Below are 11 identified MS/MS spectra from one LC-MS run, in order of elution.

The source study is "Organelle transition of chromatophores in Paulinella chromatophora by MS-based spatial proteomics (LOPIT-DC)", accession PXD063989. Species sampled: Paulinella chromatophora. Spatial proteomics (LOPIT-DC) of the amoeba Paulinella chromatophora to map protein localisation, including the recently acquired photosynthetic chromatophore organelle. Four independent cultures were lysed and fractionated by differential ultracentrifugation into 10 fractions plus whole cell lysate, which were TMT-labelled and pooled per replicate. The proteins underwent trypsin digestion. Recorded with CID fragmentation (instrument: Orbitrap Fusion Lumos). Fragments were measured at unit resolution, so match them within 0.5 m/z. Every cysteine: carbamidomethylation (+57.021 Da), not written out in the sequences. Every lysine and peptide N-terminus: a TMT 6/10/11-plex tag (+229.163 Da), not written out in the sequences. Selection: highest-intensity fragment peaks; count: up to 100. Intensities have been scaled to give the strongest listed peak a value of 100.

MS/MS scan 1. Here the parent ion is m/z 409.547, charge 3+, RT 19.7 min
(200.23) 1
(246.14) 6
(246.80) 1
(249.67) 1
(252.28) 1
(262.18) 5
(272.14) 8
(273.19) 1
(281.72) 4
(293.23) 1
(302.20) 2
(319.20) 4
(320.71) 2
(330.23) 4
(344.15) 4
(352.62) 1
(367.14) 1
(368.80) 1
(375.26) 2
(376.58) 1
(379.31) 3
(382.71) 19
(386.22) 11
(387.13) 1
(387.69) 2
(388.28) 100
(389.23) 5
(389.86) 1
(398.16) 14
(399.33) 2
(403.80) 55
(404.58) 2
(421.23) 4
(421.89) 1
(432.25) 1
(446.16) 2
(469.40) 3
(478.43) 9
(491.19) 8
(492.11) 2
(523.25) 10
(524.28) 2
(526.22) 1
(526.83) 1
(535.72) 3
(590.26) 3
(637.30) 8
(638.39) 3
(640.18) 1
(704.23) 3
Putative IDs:
* NM[Oxidation]VNHNPR (99%)
Formula: C47[13C]4H84N17[15N]O15S
Theoretical neutral mass: 1225.6189 Da
Residues the ladder does not order: P7-R8
Annotated peaks: [(262.18, "y4++"), (272.14, "y2"), (319.20, "y5++"), (344.15, "b1"), (386.22, "y3"), (387.13, "y3 M+1"), (403.80, "precursor-H2O+++"), (421.23, "b5++"), (478.43, "b6++"), (491.19, "b2"), (492.11, "b2 M+1"), (523.25, "y4"), (524.28, "y4 M+1"), (590.26, "b3"), (637.30, "y5"), (638.39, "y5 M+1"), (704.23, "b4")]

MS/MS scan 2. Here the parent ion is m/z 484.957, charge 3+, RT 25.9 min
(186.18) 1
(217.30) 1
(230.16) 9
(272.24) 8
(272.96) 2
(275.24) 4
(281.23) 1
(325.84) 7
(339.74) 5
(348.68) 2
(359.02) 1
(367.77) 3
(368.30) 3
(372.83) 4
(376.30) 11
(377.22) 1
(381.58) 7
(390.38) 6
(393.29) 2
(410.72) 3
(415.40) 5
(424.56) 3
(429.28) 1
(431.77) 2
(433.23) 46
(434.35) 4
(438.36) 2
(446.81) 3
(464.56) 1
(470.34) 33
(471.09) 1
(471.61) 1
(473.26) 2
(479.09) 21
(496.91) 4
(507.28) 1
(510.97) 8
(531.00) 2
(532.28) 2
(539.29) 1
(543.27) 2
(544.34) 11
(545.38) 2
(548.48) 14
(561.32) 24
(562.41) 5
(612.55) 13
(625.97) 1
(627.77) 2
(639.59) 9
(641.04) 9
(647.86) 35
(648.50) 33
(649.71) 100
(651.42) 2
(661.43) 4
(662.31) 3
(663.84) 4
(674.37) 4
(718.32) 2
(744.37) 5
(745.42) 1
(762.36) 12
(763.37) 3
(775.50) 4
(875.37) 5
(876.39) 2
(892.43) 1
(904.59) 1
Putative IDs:
* YRETIQGK (99%)
Formula: C59[13C]8H111N15[15N]2O18
Theoretical neutral mass: 1451.8502 Da
Residues the ladder does not order: Y1-R2
Annotated peaks: [(275.24, "b2++"), (339.74, "b3++"), (376.30, "y1"), (377.22, "y1 M+1"), (390.38, "b4++"), (433.23, "y2"), (434.35, "y2 M+1"), (446.81, "b5++"), (479.09, "precursor-H2O+++"), (510.97, "b6++"), (544.34, "y3-NH3"), (545.38, "y3-NH3 M+1"), (561.32, "y3"), (562.41, "y3 M+1"), (674.37, "y4"), (762.36, "b4-NH3"), (763.37, "b4-NH3 M+1"), (775.50, "y5")]

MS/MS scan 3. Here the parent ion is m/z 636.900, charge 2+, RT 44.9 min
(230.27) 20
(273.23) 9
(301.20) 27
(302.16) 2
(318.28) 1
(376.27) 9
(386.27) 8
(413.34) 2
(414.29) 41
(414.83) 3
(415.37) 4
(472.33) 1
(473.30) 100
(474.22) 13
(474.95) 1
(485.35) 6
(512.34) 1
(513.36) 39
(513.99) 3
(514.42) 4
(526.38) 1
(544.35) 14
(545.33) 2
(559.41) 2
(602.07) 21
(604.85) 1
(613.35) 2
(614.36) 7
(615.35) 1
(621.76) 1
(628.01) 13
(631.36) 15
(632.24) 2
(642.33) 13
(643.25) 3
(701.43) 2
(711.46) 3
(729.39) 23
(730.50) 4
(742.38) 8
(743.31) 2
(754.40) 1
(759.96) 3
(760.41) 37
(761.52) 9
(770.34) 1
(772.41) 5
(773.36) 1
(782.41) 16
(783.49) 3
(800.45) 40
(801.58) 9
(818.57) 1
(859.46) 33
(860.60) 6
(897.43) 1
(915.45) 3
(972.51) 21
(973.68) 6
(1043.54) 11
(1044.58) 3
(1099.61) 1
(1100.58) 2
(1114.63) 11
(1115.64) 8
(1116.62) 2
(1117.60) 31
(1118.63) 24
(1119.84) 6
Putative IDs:
* ALVESAPK (99%)
Formula: C52[13C]8H103N11[15N]2O16
Theoretical neutral mass: 1271.7855 Da
Residues the ladder does not order: none
Annotated peaks: [(273.23, "a1"), (301.20, "b1"), (376.27, "y1"), (386.27, "a2"), (414.29, "b2"), (473.30, "y2"), (474.22, "y2 M+1"), (485.35, "a3"), (513.36, "b3"), (544.35, "y3"), (545.33, "y3 M+1"), (613.35, "y4-H2O"), (628.01, "precursor-H2O++"), (631.36, "y4"), (632.24, "y4 M+1"), (642.33, "b4"), (643.25, "b4 M+1"), (711.46, "b5-H2O"), (729.39, "b5"), (730.50, "b5 M+1"), (742.38, "y5-H2O"), (760.41, "y5"), (761.52, "y5 M+1"), (772.41, "a6"), (782.41, "b6-H2O"), (783.49, "b6-H2O M+1"), (800.45, "b6"), (801.58, "b6 M+1"), (859.46, "y6"), (860.60, "y6 M+1"), (972.51, "y7"), (973.68, "y7 M+1")]

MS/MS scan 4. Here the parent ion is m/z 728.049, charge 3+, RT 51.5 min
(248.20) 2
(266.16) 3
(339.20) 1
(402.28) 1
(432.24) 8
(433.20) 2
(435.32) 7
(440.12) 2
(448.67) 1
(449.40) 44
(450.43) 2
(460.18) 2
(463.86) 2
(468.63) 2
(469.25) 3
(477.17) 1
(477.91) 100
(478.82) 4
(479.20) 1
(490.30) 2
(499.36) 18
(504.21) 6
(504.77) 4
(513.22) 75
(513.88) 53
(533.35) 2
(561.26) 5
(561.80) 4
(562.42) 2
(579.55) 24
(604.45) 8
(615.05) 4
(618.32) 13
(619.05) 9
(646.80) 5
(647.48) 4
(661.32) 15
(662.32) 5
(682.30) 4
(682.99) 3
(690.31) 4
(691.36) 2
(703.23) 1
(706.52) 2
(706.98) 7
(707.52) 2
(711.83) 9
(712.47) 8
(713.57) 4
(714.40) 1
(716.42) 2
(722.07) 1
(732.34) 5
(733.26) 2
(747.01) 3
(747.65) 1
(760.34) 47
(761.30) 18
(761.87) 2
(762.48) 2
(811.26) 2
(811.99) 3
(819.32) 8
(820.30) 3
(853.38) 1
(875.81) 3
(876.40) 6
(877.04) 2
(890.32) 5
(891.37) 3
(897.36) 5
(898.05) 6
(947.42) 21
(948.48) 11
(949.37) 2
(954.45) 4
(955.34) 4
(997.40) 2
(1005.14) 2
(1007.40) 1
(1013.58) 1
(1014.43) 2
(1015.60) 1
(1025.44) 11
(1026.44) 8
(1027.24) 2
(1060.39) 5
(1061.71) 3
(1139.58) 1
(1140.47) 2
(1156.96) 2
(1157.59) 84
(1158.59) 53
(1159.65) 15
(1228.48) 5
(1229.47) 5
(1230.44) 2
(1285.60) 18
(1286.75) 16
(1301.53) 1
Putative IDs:
* SDTAGVHGAPLGAEETALTR (99%)
Formula: C89[13C]4H153N26[15N]O33
Theoretical neutral mass: 2181.1229 Da
Residues the ladder does not order: S1-D2, T3-A4, T16-R20
Annotated peaks: [(432.24, "b2"), (433.20, "b2 M+1"), (449.40, "b7++"), (477.91, "b8++"), (513.22, "b9++"), (561.26, "y5"), (561.80, "b10++"), (579.55, "y11++"), (604.45, "b4"), (618.32, "b11++"), (646.80, "b12++"), (661.32, "b5"), (662.32, "b5 M+1"), (682.30, "b13++"), (690.31, "y6"), (691.36, "y6 M+1"), (711.83, "y14++"), (732.34, "a6"), (747.01, "b14++"), (760.34, "b6"), (811.26, "b15++"), (819.32, "y7"), (820.30, "y7 M+1"), (875.81, "y18++"), (890.32, "y8"), (891.37, "y8 M+1"), (947.42, "y9"), (948.48, "y9 M+1"), (954.45, "b8"), (1025.44, "b9"), (1026.44, "b9 M+1"), (1157.59, "y11"), (1158.59, "y11 M+1"), (1285.60, "y13"), (1286.75, "y13 M+1")]

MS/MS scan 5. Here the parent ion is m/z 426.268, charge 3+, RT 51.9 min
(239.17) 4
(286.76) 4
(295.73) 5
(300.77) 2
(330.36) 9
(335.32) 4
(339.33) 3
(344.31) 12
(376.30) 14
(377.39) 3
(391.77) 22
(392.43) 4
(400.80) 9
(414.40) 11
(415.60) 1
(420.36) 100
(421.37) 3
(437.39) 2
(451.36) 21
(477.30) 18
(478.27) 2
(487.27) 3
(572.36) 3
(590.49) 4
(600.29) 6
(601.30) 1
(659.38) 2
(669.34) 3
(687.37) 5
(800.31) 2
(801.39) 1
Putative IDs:
* EQISLTK (99%)
Formula: C51[13C]8H103N11[15N]2O17
Theoretical neutral mass: 1275.7804 Da
Residues the ladder does not order: E1-Q2
Annotated peaks: [(239.17, "y2++"), (295.73, "y3++"), (330.36, "y4-H2O++"), (335.32, "b4-H2O++"), (339.33, "y4++"), (344.31, "b4++"), (376.30, "y1"), (377.39, "y1 M+1"), (391.77, "b5-H2O++"), (400.80, "b5++"), (420.36, "precursor-H2O+++"), (451.36, "b6++"), (477.30, "y2"), (478.27, "y2 M+1"), (487.27, "b2"), (590.49, "y3"), (600.29, "b3"), (601.30, "b3 M+1"), (669.34, "b4-H2O"), (687.37, "b4")]

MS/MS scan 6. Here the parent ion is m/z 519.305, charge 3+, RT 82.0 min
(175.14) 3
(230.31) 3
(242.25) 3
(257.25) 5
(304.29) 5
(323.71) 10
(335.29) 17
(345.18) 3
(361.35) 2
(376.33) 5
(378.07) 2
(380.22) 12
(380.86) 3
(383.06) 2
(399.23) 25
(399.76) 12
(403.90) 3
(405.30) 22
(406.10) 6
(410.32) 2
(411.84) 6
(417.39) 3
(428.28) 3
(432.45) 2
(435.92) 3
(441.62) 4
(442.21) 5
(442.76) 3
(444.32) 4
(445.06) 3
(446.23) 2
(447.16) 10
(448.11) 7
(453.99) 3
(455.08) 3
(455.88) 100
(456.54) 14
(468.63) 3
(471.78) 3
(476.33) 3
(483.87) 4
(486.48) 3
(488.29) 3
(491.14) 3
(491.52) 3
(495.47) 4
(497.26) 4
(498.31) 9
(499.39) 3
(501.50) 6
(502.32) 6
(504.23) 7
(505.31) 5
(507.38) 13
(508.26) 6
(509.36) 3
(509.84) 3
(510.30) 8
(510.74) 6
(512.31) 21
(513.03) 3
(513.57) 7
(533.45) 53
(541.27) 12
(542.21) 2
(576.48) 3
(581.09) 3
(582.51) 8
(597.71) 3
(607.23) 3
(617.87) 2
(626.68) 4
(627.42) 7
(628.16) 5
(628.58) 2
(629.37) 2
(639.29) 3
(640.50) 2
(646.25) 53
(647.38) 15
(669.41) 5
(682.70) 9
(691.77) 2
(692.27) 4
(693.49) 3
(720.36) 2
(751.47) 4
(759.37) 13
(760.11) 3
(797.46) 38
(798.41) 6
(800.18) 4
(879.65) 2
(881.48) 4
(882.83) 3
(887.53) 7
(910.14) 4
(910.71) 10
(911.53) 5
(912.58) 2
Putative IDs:
* PTIQQLIQTER (99%)
Formula: C65[13C]4H119N18[15N]O21
Theoretical neutral mass: 1554.8932 Da
Residues the ladder does not order: P1-T2, T9-E10
Annotated peaks: [(175.14, "y1"), (323.71, "y5++"), (335.29, "b4++"), (380.22, "y6++"), (399.23, "b5++"), (405.30, "y3"), (428.28, "b2"), (455.88, "b6++"), (512.31, "b7++"), (533.45, "y4"), (541.27, "b3"), (542.21, "b3 M+1"), (646.25, "y5"), (647.38, "y5 M+1"), (669.41, "b4"), (682.70, "b10-H2O++"), (759.37, "y6"), (797.46, "b5"), (798.41, "b5 M+1"), (887.53, "y7"), (910.71, "b6"), (911.53, "b6 M+1")]

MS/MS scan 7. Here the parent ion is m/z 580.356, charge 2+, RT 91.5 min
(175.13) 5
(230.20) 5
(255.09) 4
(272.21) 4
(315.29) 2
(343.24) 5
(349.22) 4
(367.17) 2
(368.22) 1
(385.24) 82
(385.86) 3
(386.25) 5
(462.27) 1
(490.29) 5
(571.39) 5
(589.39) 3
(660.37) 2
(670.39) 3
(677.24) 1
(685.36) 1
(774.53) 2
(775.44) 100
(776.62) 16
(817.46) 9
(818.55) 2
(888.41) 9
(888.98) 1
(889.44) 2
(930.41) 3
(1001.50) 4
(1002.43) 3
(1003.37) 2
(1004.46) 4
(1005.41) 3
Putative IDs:
* LFVADLPR (99%)
Formula: C52[13C]4H91N12[15N]O13
Theoretical neutral mass: 1158.6964 Da
Residues the ladder does not order: none
Annotated peaks: [(175.13, "y1"), (255.09, "y2-NH3"), (272.21, "y2"), (315.29, "a1"), (343.24, "b1"), (367.17, "y3-H2O"), (385.24, "y3"), (490.29, "b2"), (589.39, "b3"), (660.37, "b4"), (670.39, "y6"), (775.44, "b5"), (776.62, "b5 M+1"), (817.46, "y7"), (818.55, "y7 M+1"), (888.41, "b6")]

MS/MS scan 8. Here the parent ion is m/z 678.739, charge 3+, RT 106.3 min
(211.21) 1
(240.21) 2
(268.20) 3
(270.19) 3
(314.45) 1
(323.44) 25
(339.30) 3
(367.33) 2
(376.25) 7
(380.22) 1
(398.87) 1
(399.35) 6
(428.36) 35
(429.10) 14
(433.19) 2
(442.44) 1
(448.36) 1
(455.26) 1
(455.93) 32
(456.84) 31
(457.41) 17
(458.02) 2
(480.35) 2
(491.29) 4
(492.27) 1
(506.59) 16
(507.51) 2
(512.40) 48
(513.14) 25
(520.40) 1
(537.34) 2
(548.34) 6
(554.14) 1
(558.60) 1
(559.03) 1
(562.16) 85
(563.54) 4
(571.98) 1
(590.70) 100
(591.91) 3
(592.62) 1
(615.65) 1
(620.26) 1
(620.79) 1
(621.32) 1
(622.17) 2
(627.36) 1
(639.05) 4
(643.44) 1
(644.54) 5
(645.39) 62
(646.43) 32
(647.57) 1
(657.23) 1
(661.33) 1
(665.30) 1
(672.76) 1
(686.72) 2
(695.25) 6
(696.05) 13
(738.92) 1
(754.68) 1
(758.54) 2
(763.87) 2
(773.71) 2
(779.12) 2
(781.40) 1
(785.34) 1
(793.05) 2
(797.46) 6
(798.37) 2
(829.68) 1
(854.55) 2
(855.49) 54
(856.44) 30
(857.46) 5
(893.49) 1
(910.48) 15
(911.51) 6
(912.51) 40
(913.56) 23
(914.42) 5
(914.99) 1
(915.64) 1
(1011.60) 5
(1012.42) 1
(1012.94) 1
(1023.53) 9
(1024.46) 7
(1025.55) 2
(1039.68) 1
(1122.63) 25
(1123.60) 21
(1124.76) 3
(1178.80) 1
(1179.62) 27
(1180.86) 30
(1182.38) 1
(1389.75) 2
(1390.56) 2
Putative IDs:
* DQPNILLVGPLPGDK (99%)
Formula: C87[13C]8H158N20[15N]2O26
Theoretical neutral mass: 2033.1927 Da
Residues the ladder does not order: D1-I5
Annotated peaks: [(323.44, "y4++"), (376.25, "y1"), (428.36, "y6++"), (455.93, "b6++"), (491.29, "y2"), (492.27, "y2 M+1"), (506.59, "y8++"), (512.40, "b7++"), (548.34, "y3"), (562.16, "b8++"), (590.70, "b9++"), (639.05, "b10++"), (645.39, "y4"), (646.43, "y4 M+1"), (695.25, "b11++"), (797.46, "b5"), (798.37, "b5 M+1"), (855.49, "y6"), (856.44, "y6 M+1"), (910.48, "b6"), (911.51, "b6 M+1"), (912.51, "y7"), (913.56, "y7 M+1"), (1011.60, "y8"), (1012.42, "y8 M+1"), (1023.53, "b7"), (1024.46, "b7 M+1"), (1122.63, "b8"), (1123.60, "b8 M+1"), (1179.62, "b9"), (1389.75, "b11"), (1390.56, "b11 M+1")]

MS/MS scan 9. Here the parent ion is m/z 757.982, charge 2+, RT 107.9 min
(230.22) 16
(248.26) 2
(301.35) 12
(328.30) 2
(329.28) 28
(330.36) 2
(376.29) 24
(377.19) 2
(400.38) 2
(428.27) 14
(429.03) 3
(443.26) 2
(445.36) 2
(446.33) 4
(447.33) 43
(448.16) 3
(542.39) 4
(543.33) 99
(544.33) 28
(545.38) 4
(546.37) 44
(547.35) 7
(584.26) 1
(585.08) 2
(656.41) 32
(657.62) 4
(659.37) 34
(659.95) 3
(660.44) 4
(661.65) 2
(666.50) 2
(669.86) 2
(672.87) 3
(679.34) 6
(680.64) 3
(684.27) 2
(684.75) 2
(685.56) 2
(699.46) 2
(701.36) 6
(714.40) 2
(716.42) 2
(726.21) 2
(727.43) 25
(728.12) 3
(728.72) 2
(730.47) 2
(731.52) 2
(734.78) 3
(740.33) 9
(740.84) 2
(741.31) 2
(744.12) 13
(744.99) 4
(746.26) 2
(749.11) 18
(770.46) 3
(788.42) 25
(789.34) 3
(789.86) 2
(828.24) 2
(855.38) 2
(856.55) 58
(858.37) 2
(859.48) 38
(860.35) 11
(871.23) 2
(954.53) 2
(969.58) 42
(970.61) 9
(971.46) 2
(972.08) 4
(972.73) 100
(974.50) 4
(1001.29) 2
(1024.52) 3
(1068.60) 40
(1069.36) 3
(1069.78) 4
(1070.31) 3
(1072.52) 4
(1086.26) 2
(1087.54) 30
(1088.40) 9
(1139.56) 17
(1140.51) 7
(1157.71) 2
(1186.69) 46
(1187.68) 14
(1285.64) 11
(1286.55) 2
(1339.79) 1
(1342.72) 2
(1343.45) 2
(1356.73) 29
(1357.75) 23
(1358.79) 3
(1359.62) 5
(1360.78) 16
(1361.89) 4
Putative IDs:
* VVDLAEIVAK (99%)
Formula: C64[13C]8H125N13[15N]2O19
Theoretical neutral mass: 1513.9485 Da
Residues the ladder does not order: none
Annotated peaks: [(301.35, "a1"), (329.28, "b1"), (376.29, "y1"), (377.19, "y1 M+1"), (400.38, "a2"), (428.27, "b2"), (447.33, "y2"), (448.16, "y2 M+1"), (543.33, "b3"), (546.37, "y3"), (547.35, "y3 M+1"), (656.41, "b4"), (659.37, "y4"), (699.46, "a5"), (727.43, "b5"), (749.11, "precursor-H2O++"), (770.46, "y5-H2O"), (788.42, "y5"), (789.34, "y5 M+1"), (856.55, "b6"), (859.48, "y6"), (860.35, "y6 M+1"), (954.53, "y7-H2O"), (969.58, "b7"), (970.61, "b7 M+1"), (972.73, "y7"), (1068.60, "b8"), (1087.54, "y8"), (1088.40, "y8 M+1"), (1139.56, "b9"), (1140.51, "b9 M+1"), (1186.69, "y9"), (1187.68, "y9 M+1")]

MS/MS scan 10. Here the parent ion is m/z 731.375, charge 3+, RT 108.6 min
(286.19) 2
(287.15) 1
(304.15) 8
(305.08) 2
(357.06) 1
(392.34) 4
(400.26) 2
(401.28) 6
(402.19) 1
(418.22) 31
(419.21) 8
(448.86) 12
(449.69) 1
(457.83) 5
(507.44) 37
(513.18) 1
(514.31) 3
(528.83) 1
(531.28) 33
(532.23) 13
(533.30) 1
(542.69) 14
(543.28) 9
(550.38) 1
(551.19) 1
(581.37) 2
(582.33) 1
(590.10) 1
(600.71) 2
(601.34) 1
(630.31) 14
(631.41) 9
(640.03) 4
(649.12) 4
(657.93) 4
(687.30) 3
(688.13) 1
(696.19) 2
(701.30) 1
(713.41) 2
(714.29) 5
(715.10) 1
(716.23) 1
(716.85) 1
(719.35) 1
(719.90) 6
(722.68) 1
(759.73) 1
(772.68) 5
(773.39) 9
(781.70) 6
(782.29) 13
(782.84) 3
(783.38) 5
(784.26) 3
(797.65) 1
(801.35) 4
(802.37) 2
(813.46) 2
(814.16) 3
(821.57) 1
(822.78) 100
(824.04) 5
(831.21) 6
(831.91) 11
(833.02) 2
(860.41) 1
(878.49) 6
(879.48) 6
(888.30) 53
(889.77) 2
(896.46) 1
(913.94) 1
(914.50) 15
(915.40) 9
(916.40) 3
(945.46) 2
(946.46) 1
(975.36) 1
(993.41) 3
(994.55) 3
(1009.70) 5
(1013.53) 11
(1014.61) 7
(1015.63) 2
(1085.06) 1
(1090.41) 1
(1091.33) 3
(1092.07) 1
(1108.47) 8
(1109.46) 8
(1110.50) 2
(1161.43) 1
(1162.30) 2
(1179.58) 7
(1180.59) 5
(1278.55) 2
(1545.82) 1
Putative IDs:
* YASYSLVADDFTVLNER (99%)
Formula: C96[13C]4H151N22[15N]O32
Theoretical neutral mass: 2191.1000 Da
Residues the ladder does not order: Y1-S5, F11-T12
Annotated peaks: [(304.15, "y2"), (418.22, "y3"), (419.21, "y3 M+1"), (507.44, "b7++"), (514.31, "y4-NH3"), (531.28, "y4"), (532.23, "y4 M+1"), (542.69, "b8++"), (630.31, "y5"), (640.03, "y11++"), (657.93, "b10++"), (687.30, "y12-H2O++"), (713.41, "y6-H2O"), (782.29, "b12++"), (801.35, "b5"), (802.37, "b5 M+1"), (822.78, "b13-H2O++"), (831.91, "b13++"), (878.49, "y7"), (888.30, "b14++"), (914.50, "b6"), (915.40, "b6 M+1"), (993.41, "y8"), (1009.70, "b16++"), (1013.53, "b7"), (1014.61, "b7 M+1"), (1108.47, "y9"), (1179.58, "y10"), (1180.59, "y10 M+1")]

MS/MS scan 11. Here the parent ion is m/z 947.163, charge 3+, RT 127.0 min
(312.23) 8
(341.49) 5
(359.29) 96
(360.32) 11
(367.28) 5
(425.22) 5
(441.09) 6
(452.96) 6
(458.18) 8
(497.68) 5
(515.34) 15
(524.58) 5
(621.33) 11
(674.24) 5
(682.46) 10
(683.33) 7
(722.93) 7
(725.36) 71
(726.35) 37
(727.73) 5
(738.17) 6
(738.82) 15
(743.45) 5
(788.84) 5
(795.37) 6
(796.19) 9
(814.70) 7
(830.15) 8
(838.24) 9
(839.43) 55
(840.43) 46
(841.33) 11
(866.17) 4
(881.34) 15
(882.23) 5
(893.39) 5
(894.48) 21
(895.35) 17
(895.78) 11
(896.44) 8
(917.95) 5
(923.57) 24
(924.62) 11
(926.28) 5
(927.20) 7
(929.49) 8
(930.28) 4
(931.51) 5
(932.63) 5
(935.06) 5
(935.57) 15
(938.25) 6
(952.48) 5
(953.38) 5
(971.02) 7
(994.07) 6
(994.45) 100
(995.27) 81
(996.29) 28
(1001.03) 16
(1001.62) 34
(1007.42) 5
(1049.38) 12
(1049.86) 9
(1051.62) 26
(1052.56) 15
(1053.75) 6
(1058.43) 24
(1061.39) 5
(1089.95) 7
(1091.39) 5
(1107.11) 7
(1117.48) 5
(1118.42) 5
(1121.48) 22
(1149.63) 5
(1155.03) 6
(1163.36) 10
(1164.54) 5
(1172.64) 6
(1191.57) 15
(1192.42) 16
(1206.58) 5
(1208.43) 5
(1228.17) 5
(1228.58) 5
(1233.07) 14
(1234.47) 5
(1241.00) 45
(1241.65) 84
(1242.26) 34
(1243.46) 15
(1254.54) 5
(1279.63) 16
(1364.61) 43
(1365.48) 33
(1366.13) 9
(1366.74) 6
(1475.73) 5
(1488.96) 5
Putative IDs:
* EDM[Oxidation]PYLPDGTPVDIVLNPLGVPSR (99%)
Formula: C124[13C]4H204N29[15N]O40S
Theoretical neutral mass: 2838.4676 Da
Residues the ladder does not order: E1-M3, P4-Y5, P7-D8, P11-V12, P18-L19, V21-R24
Annotated peaks: [(359.29, "b1 or y3"), (458.18, "y4"), (515.34, "y5"), (621.33, "b3"), (725.36, "y7"), (726.35, "y7 M+1"), (738.82, "y14++"), (788.84, "y15++"), (838.24, "b13++"), (839.43, "y8"), (881.34, "b5"), (882.23, "b5 M+1"), (923.57, "y18++"), (935.57, "b15-H2O++ or y9-NH3"), (952.48, "y9"), (994.45, "b6"), (1001.03, "b16++"), (1051.62, "y10"), (1052.56, "y10 M+1"), (1058.43, "b17++"), (1163.36, "b19++"), (1191.57, "b20++"), (1206.58, "b8"), (1241.00, "y23++ or b21++"), (1279.63, "y12"), (1364.61, "b10"), (1365.48, "b10 M+1")]